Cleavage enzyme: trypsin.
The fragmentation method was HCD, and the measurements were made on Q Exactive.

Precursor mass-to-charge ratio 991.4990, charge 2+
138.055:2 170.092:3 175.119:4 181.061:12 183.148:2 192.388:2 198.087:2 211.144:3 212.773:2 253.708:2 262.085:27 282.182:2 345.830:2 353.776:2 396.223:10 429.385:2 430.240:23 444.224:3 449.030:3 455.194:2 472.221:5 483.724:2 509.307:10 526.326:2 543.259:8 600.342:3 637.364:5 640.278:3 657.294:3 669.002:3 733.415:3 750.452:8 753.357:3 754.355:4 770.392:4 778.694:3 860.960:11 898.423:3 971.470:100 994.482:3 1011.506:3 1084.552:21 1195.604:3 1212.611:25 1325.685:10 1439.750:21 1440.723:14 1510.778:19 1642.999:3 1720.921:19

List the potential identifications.
  NM[+15.9949]PLANLQIPNC[+57.0215]GLPSAR (0.99)

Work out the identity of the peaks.
ion	m/z
y9	971.470
b2	262.085
y11	1212.611
y4	430.240
y10	1084.552
y13	1439.750
y14	1510.778
y16	1720.921
y16 2+	860.960
y12	1325.685
int. PLAN	396.223
int. PLANL	509.307
b5	543.259
int. PLANLQ	637.364
b4	472.221
b7	770.392
y1	175.119
y6	600.342
b7-NH3	753.357
a4	444.224
b6-NH3	640.278
int. PL	211.144
b6	657.294
int. PL-CO	183.148
b4-NH3	455.194
b2-CH4SO	198.087
int. PLA	282.182

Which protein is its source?
BDNF/NT-3 growth factors receptor (Ntrk2, P15209), residues 183 to 200.

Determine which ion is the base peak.
m/z 971.470 is identified as y9, representing the last 9 residues (PNCGLPSAR), charge 1+.

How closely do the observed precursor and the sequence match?
The computed m/z is 991.5010; the error is therefore -2.0 ppm.